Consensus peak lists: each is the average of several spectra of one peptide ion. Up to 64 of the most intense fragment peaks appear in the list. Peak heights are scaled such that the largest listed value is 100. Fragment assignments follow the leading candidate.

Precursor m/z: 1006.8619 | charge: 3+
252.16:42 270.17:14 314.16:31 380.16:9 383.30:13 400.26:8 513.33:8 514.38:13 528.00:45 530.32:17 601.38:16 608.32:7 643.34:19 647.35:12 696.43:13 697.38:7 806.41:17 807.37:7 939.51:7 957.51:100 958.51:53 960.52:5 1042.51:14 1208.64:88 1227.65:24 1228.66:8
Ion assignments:
400.26  y3
1042.51  y9
530.32  b5
601.38  b6
957.51  b10
528.00  b11++
513.33  b5-NH3
696.43  b7-H2O
1208.64  b13-H2O
697.38  b7-H2O isotope
958.51  b10 isotope
Top hit: FPVSVALGADPATILGAVTPVPDTLSEYAF
ID confidence: 0.60

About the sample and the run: Biological source: Escherichia coli. The peptide ions were fragmented by HCD. Low-resolution MS/MS; allow 0.5 m/z on fragment masses.